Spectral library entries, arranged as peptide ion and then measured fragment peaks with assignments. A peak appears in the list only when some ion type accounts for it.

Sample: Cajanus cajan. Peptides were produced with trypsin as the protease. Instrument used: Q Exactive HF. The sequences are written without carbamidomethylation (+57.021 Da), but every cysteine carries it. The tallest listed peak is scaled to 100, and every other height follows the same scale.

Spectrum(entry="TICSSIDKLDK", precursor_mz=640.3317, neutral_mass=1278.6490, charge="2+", peakList={130.087: (8, "y1-NH3"), 133.043: (14, "imm. C(cam)"), 147.113: (8, "y1"), 187.144: (100, "a2"), 215.139: (11, "b2"), 244.129: (9, "y2-H2O"), 262.139: (9, "y2"), 357.213: (6, "y3-H2O"), 375.223: (7, "y3"), 472.242: (4, "internal DKLD"), 503.320: (12, "y4"), 533.267: (15, "y9++"), 618.346: (7, "y5"), 731.430: (7, "y6"), 818.462: (17, "y7"), 905.493: (24, "y8"), 1047.514: (7, "y9-H2O"), 1048.498: (7, "y9-NH3"), 1065.525: (50, "y9")})
Probability correct: 99%

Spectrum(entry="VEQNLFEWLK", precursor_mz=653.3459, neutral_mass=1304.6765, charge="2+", peakList={130.086: (27, "y1-NH3"), 147.112: (43, "y1"), 159.092: (38, "imm. W"), 201.123: (100, "a2"), 228.134: (22, "internal NL"), 229.118: (47, "b2"), 240.098: (27, "internal EQ-H2O"), 243.108: (10, "internal QN"), 258.108: (9, "internal EQ"), 260.197: (38, "y2"), 277.118: (35, "internal FE"), 316.129: (8, "internal EW"), 339.166: (34, "b3-H2O"), 356.192: (10, "internal QNL"), 375.201: (10, "internal NLF"), 446.275: (68, "y3"), 463.196: (40, "internal FEW"), 504.244: (23, "internal NLFE"), 530.285: (21, "y8-H2O++"), 557.308: (23, "y4-H2O"), 575.319: (47, "y4"), 722.388: (86, "y5"), 835.473: (36, "y6"), 949.519: (46, "y7"), 1060.547: (33, "y8-NH3"), 1077.571: (24, "y8")})
Probability correct: 99%

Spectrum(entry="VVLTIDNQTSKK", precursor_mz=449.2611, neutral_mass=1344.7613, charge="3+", peakList={130.086: (10, "y1-NH3"), 147.113: (12, "y1"), 171.149: (100, "a2"), 185.165: (16, "internal VL-CO"), 187.144: (84, "internal LT-CO"), 197.128: (13, "internal LT-H2O"), 199.144: (27, "b2"), 213.160: (7, "internal VL"), 215.139: (24, "internal LT"), 216.134: (9, "internal SK"), 229.118: (6, "internal ID"), 275.208: (8, "y2"), 358.136: (6, "internal DNQ"), 362.239: (12, "y3"), 459.183: (5, "internal DNQT"), 463.287: (18, "y4"), 467.254: (15, "y8++"), 517.777: (14, "y9++"), 574.320: (14, "y10++"), 591.346: (5, "y5"), 688.364: (6, "y6-NH3"), 705.389: (34, "y6"), 802.406: (10, "y7-H2O"), 803.390: (15, "y7-NH3"), 820.416: (93, "y7"), 915.489: (5, "y8-H2O"), 916.478: (8, "y8-NH3"), 933.499: (47, "y8"), 1034.547: (29, "y9")})
Probability correct: 99%

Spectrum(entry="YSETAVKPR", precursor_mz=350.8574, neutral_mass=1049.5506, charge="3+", peakList={136.076: (100, "imm. Y"), 143.118: (3, "internal AV-CO"), 145.097: (15, "internal TA-CO"), 158.093: (4, "y1-NH3"), 171.113: (2, "internal AV"), 173.092: (10, "internal TA"), 175.119: (28, "y1"), 189.087: (27, "internal SE-CO"), 217.082: (23, "internal SE"), 223.108: (5, "a2"), 250.171: (4, "y4++"), 255.145: (8, "y2-NH3"), 272.172: (27, "y2"), 285.690: (7, "y5++"), 300.118: (7, "internal SET-H2O"), 318.130: (5, "internal SET"), 336.214: (16, "y6++"), 391.728: (7, "y7-H2O++"), 400.267: (29, "y3"), 444.252: (6, "y8++"), 499.336: (34, "y4"), 570.373: (35, "y5"), 671.421: (42, "y6")})
Probability correct: 99%